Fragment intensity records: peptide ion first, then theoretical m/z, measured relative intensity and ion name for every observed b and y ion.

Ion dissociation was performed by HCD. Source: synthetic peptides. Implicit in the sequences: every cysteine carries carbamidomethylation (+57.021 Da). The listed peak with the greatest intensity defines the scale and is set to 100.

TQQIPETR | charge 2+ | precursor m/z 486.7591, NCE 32
175.119 10 y1
230.114 48 b2
251.635 6 y4++
276.167 31 y2
358.172 25 b3
405.209 2 y3
471.256 3 b4
502.262 100 y4
615.346 30 y5
743.405 73 y6
871.463 1 y7

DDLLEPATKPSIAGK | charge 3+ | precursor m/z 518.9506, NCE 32
147.113 4 y1
204.134 7 y2
231.061 20 b2
275.171 6 y3
286.674 1 y6++
344.145 14 b3
401.245 2 y8++
436.764 5 y9++
457.229 2 b4
485.290 100 y10++
549.811 9 y11++
572.340 26 y6
606.353 15 y12++
662.895 7 y13++
700.435 5 y7
801.483 10 y8
872.520 7 y9
969.573 26 y10
1098.615 2 y11

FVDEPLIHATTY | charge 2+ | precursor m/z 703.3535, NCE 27
182.081 20 y1
247.144 100 b2
283.129 30 y2
362.171 80 b3
384.177 2 y3
455.214 8 y4
458.250 16 y8++
491.214 22 b4
511.769 1 b9++
562.293 3 b10++
588.266 2 b5
592.273 52 y5
629.819 2 y11++
701.350 3 b6
705.357 25 y6
814.435 3 b7
818.441 4 y7
915.493 81 y8
951.493 3 b8
1022.531 4 b9
1044.536 12 y9
1123.578 12 b10
1159.563 81 y10
1224.626 2 b11
1258.631 6 y11

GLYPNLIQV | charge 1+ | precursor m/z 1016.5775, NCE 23
246.145 2 y2
334.176 2 b3
359.229 2 y3
431.229 1 b4
472.313 2 y4
545.272 3 b5
658.356 42 b6
683.409 100 y6
771.440 95 b7
846.472 27 y7
899.499 35 b8

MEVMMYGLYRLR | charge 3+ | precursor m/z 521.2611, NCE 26
261.090 24 b2
360.159 5 b3
470.772 4 y7++
536.292 12 y8++
601.812 40 y9++
651.346 100 y10++
715.868 44 y11++

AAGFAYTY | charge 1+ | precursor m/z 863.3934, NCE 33
143.081 18 b2
182.081 12 y1
200.103 41 b3
283.129 50 y2
347.171 100 b4
418.208 45 b5
446.192 11 y3
517.229 5 y4
581.272 9 b6
664.298 9 y5
682.320 6 b7

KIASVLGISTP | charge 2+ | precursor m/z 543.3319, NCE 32
116.071 100 y1
217.118 20 y2
242.186 2 b2
304.150 2 y3
306.708 1 b6++
313.223 3 b3
335.218 3 b7++
391.760 1 b8++
400.255 2 b4
435.276 2 b9++
499.324 8 b5
612.408 12 b6
669.429 23 b7
782.513 17 b8
869.545 6 b9
970.593 7 b10